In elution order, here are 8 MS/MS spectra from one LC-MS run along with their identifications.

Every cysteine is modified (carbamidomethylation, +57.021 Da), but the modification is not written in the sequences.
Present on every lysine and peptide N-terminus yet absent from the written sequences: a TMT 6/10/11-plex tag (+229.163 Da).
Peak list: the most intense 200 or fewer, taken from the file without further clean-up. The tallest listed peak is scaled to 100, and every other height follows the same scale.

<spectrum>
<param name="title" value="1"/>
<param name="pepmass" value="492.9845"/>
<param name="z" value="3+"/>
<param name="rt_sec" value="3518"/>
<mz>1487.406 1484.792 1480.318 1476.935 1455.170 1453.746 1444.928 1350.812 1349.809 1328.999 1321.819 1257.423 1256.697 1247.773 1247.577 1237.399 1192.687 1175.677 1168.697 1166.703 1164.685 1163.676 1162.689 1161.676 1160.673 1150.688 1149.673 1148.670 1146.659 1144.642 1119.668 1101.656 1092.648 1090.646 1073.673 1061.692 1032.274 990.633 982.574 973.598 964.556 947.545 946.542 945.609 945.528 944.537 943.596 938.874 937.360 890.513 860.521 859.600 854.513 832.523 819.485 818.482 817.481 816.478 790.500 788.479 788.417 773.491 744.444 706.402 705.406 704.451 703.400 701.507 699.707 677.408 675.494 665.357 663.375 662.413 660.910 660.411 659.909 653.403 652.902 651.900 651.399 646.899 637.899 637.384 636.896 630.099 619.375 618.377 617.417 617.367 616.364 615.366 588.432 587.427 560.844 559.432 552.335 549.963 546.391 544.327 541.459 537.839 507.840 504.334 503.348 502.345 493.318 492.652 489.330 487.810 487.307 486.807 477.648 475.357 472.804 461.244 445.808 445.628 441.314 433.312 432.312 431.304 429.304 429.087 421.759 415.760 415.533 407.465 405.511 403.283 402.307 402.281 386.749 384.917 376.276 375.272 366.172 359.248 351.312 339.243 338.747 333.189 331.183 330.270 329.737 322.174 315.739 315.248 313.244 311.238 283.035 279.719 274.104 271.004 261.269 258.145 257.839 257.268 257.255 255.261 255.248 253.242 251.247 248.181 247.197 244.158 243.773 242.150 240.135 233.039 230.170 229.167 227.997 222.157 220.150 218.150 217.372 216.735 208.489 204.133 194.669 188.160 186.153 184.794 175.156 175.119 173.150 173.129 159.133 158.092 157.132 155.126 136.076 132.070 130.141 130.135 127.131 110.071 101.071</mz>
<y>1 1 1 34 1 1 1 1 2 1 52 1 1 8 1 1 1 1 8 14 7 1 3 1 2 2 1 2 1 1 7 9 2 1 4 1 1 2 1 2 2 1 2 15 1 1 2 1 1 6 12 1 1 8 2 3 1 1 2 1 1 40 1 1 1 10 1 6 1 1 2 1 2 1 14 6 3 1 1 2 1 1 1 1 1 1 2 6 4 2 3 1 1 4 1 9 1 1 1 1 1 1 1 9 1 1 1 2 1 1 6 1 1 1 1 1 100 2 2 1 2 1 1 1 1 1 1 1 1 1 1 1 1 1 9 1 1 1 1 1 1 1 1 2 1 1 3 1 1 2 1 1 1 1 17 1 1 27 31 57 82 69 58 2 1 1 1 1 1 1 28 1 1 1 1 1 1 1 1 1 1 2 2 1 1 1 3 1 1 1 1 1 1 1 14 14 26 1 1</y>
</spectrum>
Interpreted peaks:
376.276  y1
504.334  y2
617.417  y3
704.451  y4
890.513  y6
587.427  b1
329.737  b2 2+
773.491  b3
860.521  b4
973.598  b5
487.307  b5 2+
1101.656  b6
359.248  y1-NH3
244.158  y2-NH3 2+
421.759  b4-H2O 2+
559.432  a1
832.523  a4
945.609  a5
1073.673  a6
1476.935  parent
101.071  Q immonium
230.170  intact tag
127.131  reporter ion
130.135  reporter ion
130.141  reporter ion
487.810  b5 2+ iso1
588.432  b1 iso1
Peptide candidates: {"KADSLQK": 0.90}
Formula: C57[13C]12H120N13[15N]3O18
Mass error: +2.5 ppm
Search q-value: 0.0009

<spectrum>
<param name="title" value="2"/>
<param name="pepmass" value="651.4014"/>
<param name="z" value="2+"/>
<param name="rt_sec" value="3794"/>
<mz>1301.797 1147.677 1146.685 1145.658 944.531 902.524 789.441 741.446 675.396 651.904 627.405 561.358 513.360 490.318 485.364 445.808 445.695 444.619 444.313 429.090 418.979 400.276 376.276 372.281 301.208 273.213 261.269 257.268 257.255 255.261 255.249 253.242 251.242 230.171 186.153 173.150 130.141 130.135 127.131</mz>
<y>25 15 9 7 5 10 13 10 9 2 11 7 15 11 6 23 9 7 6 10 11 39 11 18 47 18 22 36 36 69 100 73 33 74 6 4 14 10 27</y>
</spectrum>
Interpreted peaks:
376.276  y1
490.318  y2
561.358  y3
675.396  y4
789.441  y5
902.524  y6
301.208  b1
400.276  b2
513.360  b3
627.405  b4
741.446  b5
273.213  a1
372.281  a2
485.364  a3
1301.797  parent
230.171  intact tag
127.131  reporter ion
130.135  reporter ion
130.141  reporter ion
Peptide candidates: {"AVINNANK": 0.99}
Formula: C51[13C]8H102N14[15N]2O16
Mass error: +1.0 ppm
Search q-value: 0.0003

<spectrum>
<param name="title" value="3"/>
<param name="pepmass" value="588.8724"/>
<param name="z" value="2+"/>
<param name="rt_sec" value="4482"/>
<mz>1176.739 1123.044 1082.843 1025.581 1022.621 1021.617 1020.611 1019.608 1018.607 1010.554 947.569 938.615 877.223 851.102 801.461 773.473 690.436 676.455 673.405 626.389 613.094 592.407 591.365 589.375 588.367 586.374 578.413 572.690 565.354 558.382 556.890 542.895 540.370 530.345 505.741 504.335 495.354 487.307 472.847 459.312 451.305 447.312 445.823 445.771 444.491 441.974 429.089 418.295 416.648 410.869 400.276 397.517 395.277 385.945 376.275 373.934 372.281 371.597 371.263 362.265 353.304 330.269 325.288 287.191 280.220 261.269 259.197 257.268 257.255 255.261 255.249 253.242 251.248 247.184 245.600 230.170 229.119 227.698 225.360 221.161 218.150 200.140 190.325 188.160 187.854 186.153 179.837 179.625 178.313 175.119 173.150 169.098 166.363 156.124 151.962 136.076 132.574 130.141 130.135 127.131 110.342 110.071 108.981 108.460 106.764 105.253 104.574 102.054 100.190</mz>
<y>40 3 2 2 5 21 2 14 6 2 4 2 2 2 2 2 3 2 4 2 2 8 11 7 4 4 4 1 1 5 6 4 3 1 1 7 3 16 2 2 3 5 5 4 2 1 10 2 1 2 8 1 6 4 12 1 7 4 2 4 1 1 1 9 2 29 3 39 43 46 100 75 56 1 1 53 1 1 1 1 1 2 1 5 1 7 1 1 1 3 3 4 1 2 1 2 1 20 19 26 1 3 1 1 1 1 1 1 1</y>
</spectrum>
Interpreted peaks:
376.275  y1
447.312  y2
504.335  y3
591.365  y4
690.436  y5
445.771  y7 2+
287.191  b1
400.276  b2
487.307  b3
586.374  b4
673.405  b5
801.461  b7
259.197  a1
372.281  a2
459.312  a3
558.382  a4
773.473  a7
1176.739  parent
230.170  intact tag
127.131  reporter ion
130.135  reporter ion
130.141  reporter ion
Peptide candidates: {"GLSVSGAK": 0.90}
Formula: C46[13C]8H95N11[15N]2O15
Mass error: +1.9 ppm
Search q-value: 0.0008

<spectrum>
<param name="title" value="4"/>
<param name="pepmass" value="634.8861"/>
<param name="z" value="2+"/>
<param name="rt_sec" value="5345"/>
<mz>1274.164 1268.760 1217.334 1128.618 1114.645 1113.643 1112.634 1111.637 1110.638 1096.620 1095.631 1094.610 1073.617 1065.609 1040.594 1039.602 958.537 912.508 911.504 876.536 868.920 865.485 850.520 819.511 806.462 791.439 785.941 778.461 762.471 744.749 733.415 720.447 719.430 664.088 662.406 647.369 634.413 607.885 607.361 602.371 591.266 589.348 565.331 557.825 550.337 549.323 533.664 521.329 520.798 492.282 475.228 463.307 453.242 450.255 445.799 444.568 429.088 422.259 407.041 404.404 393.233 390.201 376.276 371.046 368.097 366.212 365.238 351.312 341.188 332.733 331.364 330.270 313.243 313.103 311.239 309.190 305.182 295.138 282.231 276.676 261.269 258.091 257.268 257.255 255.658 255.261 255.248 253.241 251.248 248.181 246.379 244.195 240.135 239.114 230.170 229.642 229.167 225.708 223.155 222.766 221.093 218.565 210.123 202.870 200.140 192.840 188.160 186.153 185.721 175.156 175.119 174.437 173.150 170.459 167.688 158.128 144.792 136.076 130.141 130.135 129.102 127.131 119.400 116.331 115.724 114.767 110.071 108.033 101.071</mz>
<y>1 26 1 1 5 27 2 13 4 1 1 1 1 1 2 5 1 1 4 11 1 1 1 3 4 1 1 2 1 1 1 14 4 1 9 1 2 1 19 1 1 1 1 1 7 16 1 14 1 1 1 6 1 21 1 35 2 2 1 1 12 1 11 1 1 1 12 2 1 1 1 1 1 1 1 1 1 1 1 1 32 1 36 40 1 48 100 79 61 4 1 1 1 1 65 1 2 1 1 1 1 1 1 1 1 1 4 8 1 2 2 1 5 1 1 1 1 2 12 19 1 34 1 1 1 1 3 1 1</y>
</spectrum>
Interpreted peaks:
376.276  y1
463.307  y2
550.337  y3
607.361  y4
720.447  y5
819.511  y6
876.536  y7
393.233  b1
450.255  b2
549.323  b3
662.406  b4
719.430  b5
806.462  b6
589.348  y4-H2O
365.238  a1
422.259  a2
521.329  a3
634.413  a4
778.461  a6
1268.760  parent
136.076  Y immonium
230.170  intact tag
127.131  reporter ion
130.135  reporter ion
130.141  reporter ion
Peptide candidates: {"YGVLGSSK": 0.99}
Formula: C52[13C]8H99N11[15N]2O16
Mass error: +2.7 ppm
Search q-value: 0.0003

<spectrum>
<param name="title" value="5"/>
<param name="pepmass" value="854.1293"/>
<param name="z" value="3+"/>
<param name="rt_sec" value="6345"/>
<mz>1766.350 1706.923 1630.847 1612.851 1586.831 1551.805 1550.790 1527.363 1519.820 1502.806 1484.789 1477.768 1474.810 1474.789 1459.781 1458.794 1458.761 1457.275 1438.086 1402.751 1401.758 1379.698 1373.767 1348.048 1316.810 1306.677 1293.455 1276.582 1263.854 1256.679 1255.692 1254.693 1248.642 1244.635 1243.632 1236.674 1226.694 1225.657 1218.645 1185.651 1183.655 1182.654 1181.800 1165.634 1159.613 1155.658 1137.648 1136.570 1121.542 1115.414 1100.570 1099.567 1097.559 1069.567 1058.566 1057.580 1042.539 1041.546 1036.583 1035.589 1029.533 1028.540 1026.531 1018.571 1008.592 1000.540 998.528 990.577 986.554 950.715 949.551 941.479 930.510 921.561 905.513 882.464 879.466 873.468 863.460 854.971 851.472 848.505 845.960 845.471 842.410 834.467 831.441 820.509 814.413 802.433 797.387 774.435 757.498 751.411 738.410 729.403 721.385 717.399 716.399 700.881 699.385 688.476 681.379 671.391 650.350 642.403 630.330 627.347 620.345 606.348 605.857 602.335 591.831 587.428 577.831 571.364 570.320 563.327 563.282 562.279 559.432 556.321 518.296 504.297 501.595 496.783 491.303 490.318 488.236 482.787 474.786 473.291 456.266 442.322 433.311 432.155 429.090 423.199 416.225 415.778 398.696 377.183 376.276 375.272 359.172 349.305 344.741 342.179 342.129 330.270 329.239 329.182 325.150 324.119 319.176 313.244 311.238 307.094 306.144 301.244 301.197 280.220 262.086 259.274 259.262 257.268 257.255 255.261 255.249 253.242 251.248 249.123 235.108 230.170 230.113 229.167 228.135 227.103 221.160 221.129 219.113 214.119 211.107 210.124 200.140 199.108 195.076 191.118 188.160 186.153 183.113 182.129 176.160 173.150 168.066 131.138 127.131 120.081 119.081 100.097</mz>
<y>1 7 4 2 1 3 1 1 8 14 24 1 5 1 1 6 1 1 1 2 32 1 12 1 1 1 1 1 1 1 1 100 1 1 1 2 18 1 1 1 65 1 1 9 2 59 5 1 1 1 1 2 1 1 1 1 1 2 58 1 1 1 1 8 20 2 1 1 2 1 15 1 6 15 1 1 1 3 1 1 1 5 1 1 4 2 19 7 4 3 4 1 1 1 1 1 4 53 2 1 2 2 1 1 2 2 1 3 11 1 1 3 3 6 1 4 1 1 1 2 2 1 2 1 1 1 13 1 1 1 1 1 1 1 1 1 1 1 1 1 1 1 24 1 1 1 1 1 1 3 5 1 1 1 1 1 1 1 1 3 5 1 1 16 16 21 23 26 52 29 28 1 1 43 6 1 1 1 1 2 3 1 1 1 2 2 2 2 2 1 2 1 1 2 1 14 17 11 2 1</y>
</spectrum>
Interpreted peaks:
376.276  y1
491.303  y2
620.345  y3
717.399  y4
831.441  y5
416.225  y5 2+
930.510  y6
1058.566  y7
1159.613  y8
1306.677  y9
587.428  b1
688.476  b2
344.741  b2 2+
848.505  b3
949.551  b4
1036.583  b5
1183.655  b6
1254.693  b7
1401.758  b8
1502.806  b9
473.291  y2-H2O
602.335  y3-H2O
699.385  y4-H2O
814.413  y5-NH3
1041.546  y7-NH3
1018.571  b5-H2O
1165.634  b6-H2O
1236.674  b7-H2O
1484.789  b9-H2O
1612.851  b10-H2O
1026.531  b14-H2O 2+
559.432  a1
820.509  a3
921.561  a4
1008.592  a5
1155.658  a6
1226.694  a7
1373.767  a8
1474.810  a9
191.118  internal FA-CO
199.108  internal PE-CO
200.140  internal QV-CO
214.119  internal VN
219.113  internal FA
221.129  internal FT-CO
227.103  internal PE
228.135  internal QV
230.113  internal TQ
235.108  internal SF
249.123  internal FT
262.086  internal TC
306.144  internal SFA
324.119  internal PED-H2O
329.182  internal TQV
342.129  internal PED
342.179  internal QVN
359.172  internal FTQ-H2O
377.183  internal FTQ
120.081  F immonium
230.170  intact tag
127.131  reporter ion
131.138  reporter ion
1255.692  b7 iso1
1402.751  b8 iso1
Peptide candidates: {"KTCTSFAFTQVNPEDK": 0.99}
Formula: C105[13C]12H185N24[15N]3O34S
Mass error: +1.9 ppm
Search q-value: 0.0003

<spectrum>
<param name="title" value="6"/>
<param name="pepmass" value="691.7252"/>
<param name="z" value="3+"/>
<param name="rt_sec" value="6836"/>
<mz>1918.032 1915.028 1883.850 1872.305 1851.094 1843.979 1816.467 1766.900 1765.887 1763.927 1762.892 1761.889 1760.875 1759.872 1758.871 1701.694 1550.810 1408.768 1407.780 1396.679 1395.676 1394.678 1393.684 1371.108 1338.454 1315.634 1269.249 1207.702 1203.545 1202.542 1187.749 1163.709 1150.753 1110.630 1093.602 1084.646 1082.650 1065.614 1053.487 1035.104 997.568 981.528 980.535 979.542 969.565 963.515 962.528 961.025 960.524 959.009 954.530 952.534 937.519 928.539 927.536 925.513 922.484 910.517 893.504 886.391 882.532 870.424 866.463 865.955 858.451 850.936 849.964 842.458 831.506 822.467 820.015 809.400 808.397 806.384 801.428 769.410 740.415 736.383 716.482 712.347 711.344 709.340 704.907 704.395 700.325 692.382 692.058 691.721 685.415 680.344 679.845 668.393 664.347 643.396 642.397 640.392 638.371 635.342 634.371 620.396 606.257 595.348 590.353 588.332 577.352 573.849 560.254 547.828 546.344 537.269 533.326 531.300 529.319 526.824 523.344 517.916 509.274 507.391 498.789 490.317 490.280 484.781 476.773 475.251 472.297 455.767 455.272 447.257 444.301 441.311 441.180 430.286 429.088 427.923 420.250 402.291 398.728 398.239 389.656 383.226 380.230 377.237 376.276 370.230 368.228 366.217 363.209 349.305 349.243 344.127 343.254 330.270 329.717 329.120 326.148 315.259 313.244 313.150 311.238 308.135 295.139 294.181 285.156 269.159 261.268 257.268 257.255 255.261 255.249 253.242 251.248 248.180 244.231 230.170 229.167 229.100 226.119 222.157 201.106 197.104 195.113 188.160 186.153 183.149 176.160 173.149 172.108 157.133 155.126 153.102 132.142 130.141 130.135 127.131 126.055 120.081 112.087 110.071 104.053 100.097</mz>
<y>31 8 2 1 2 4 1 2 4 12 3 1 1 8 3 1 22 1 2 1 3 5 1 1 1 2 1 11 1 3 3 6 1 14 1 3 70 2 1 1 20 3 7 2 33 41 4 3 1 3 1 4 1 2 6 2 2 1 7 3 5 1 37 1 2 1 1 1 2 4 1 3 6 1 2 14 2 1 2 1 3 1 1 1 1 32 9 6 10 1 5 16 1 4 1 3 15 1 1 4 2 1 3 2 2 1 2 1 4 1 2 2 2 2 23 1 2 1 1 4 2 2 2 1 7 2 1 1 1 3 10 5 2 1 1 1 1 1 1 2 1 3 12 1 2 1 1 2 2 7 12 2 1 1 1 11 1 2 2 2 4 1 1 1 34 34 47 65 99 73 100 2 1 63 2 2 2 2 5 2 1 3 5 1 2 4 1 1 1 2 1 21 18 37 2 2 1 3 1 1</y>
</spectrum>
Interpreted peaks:
376.276  y1
523.344  y2
638.371  y3
769.410  y4
866.463  y5
963.515  y6
801.428  y13 2+
865.955  y14 2+
343.254  b1
472.297  b2
529.319  b3
685.415  b4
420.250  b6 2+
455.767  b7 2+
997.568  b8
1207.702  b10
1550.810  b13
668.393  b4-NH3
383.226  b5-NH3 2+
822.467  b6-NH3
893.504  b7-NH3
447.257  b7-NH3 2+
979.542  b8-H2O
980.535  b8-NH3
490.280  b8-H2O 2+
595.348  b10-H2O 2+
315.259  a1
444.301  a2
969.565  a8
691.721  parent 3+
226.119  internal PGA
313.150  internal PGAS
344.127  internal PMD
441.180  internal PPMD
104.053  M immonium
112.087  R-NH3 immonium
120.081  F immonium
230.170  intact tag
127.131  reporter ion
130.135  reporter ion
130.141  reporter ion
692.058  parent 3+ iso1
Peptide candidates: {"IEGRPGASLPPMDFK": 0.99}
Formula: C88[13C]8H155N21[15N]2O25S
Mass error: +2.1 ppm
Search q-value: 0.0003

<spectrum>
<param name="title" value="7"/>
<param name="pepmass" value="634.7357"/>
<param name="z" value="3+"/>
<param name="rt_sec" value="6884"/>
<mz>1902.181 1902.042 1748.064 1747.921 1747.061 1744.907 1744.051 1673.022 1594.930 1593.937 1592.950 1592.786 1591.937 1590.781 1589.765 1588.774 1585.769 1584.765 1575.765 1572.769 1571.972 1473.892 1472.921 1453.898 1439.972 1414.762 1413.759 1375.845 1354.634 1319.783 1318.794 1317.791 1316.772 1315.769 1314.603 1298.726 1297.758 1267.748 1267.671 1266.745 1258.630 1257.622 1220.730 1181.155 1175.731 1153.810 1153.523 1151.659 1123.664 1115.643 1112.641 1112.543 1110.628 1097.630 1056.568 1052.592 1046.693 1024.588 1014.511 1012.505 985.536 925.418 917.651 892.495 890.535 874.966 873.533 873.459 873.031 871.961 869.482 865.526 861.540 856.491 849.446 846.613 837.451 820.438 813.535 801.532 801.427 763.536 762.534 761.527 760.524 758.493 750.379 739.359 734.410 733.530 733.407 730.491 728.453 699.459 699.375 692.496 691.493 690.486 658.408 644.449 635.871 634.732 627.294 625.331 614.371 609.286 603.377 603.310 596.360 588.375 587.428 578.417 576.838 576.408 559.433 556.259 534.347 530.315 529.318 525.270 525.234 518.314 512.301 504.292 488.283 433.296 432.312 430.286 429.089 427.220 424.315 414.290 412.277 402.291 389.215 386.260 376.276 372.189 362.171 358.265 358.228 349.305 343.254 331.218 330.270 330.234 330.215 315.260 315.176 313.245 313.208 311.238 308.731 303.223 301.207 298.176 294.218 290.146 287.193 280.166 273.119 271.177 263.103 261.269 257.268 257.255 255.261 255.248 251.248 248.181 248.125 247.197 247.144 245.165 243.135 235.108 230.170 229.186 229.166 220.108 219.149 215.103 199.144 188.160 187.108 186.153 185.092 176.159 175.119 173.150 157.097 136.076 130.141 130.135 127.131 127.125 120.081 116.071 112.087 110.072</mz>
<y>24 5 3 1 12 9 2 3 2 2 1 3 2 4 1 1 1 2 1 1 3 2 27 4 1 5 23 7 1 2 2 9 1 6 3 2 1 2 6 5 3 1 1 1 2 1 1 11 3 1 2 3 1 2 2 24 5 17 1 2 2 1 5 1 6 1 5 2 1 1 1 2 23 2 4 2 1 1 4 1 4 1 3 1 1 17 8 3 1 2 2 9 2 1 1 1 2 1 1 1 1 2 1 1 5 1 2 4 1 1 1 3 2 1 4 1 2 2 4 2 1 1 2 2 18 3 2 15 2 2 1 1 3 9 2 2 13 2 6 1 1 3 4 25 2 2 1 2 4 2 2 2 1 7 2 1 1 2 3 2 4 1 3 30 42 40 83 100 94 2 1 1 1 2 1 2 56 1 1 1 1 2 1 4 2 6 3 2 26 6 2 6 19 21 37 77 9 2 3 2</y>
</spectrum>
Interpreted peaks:
376.276  y1
733.530  y2
846.613  y3
917.651  y4
1046.693  y5
1175.731  y6
588.375  y6 2+
1375.845  y8
1472.921  y9
1571.972  y10
331.218  b1
430.286  b2
614.371  b4
856.491  b6
985.536  b7
1056.568  b8
358.265  y1-H2O
728.453  y9-NH3 2+
412.277  b2-H2O
596.360  b4-H2O
1151.659  b9-H2O
303.223  a1
402.291  a2
634.732  parent 3+
1902.181  parent
230.170  intact tag
127.125  reporter ion
127.131  reporter ion
130.135  reporter ion
130.141  reporter ion
Peptide candidates: {"TVPSLEEALKK": 0.90}
Formula: C78[13C]12H155N16[15N]3O24
Mass error: +2.5 ppm
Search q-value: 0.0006

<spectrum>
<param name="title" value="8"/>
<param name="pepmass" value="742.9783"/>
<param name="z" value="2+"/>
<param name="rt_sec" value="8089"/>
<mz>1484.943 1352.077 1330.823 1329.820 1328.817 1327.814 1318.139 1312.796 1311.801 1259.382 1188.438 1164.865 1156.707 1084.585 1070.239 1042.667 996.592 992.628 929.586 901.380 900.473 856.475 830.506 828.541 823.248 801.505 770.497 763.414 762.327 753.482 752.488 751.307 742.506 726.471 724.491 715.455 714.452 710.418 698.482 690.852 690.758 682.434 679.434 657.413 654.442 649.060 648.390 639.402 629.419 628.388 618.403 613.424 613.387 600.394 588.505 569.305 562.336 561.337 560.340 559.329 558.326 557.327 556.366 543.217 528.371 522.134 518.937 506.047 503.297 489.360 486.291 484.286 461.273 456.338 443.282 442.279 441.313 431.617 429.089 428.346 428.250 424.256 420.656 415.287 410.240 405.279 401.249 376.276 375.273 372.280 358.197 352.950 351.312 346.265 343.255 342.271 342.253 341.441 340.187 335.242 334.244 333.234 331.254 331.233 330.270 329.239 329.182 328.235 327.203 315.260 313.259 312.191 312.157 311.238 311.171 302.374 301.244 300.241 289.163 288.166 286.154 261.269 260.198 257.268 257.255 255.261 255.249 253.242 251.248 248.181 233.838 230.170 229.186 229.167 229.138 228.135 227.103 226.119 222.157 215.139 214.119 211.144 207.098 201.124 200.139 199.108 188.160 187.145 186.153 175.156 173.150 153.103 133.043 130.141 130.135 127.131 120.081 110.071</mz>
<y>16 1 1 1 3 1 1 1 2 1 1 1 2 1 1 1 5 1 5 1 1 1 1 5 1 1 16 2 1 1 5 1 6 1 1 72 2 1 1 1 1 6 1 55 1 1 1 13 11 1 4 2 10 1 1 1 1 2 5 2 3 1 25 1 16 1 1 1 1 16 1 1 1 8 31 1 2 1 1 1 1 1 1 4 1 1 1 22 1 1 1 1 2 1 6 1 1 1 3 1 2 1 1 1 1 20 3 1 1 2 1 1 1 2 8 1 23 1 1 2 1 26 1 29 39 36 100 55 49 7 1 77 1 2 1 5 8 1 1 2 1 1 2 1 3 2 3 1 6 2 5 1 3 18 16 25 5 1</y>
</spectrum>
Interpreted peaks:
376.276  y1
489.360  y2
618.403  y3
715.455  y4
828.541  y5
929.586  y6
1042.667  y7
1156.707  y8
329.239  b1
443.282  b2
556.366  b3
657.413  b4
770.497  b5
996.592  b7
600.394  y3-H2O
639.402  b4-H2O
752.488  b5-H2O
301.244  a1
415.287  a2
528.371  a3
629.419  a4
742.506  a5
1484.943  parent
311.171  internal NLT-H2O
312.191  internal TIP
329.182  internal NLT
340.187  internal IPE
230.170  intact tag
127.131  reporter ion
130.135  reporter ion
130.141  reporter ion
Peptide candidates: {"VNLTIPEIK": 0.99}
Formula: C63[13C]8H123N13[15N]2O18
Mass error: +2.8 ppm
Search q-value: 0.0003

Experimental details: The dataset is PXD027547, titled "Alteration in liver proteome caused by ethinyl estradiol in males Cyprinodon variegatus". The origin of the sample is Cyprinodon variegatus. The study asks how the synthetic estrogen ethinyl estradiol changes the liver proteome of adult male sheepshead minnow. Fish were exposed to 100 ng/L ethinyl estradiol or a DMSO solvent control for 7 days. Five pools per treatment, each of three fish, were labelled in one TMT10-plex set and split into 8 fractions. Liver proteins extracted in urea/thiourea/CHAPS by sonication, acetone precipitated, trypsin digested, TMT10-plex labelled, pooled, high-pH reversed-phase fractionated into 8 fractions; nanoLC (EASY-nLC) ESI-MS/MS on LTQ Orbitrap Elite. The sample was digested using trypsin. MS/MS acquired on LTQ Orbitrap Elite.